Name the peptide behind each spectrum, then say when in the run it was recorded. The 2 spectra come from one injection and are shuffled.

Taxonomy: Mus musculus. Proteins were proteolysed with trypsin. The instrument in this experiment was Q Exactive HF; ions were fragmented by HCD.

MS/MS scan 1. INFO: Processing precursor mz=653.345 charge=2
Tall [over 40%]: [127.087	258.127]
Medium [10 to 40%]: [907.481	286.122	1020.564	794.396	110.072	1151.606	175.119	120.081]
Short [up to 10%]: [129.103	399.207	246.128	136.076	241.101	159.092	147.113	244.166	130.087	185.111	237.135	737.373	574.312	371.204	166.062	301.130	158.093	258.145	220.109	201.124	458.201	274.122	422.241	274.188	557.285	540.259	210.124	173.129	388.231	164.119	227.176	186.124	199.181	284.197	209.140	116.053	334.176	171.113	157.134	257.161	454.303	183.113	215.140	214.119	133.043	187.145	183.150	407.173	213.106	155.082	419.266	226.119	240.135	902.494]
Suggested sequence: [Carbamidomethyl]-PMILGYWNVR
Estimated confidence: highly likely
Peak labels: 175.119 = y1; 274.188 = y2; 388.231 = y3; 574.312 = y4; 737.373 = y5; 794.396 = y6; 907.481 = y7; 1020.564 = y8; 1151.606 = y9; 155.082 = b1; 286.122 = b2; 399.207 = b3; 158.093 = y1-NH3; 257.161 = y2-NH3; 557.285 = y4-NH3; 127.087 = a1; 258.127 = a2; 171.113 = internal LG; 186.124 = internal NV-CO; 199.181 = internal IL-CO; 214.119 = internal NV; 227.176 = internal IL; 284.197 = internal ILG; 301.130 = internal WN; 334.176 = internal LGY; 407.173 = internal GYW; 136.076 = imm(Y); 159.092 = imm(W)
RT (min): 107.0

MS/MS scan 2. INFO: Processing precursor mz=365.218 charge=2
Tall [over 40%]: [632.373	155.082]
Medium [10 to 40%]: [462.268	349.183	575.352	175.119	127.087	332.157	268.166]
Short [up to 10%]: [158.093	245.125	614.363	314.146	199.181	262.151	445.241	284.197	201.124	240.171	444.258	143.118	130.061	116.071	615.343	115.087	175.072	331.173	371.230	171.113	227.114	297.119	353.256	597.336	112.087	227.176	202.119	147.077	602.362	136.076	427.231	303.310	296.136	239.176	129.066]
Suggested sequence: PGLISSR
Estimated confidence: almost certain
Peak labels: 175.119 = y1; 262.151 = y2; 349.183 = y3; 462.268 = y4; 575.352 = y5; 632.373 = y6; 155.082 = b2; 268.166 = b3; 158.093 = y1-NH3; 245.125 = y2-NH3; 331.173 = y3-H2O; 332.157 = y3-NH3; 444.258 = y4-H2O; 445.241 = y4-NH3; 614.363 = y6-H2O; 615.343 = y6-NH3; 127.087 = a2; 240.171 = a3; 143.118 = internal GL-CO; 147.077 = internal SS-CO; 171.113 = internal GL; 175.072 = internal SS; 199.181 = internal LI-CO; 201.124 = internal IS; 227.176 = internal LI; 284.197 = internal GLI; 371.230 = internal GLIS; 112.087 = imm(R-NH3)
RT (min): 105.9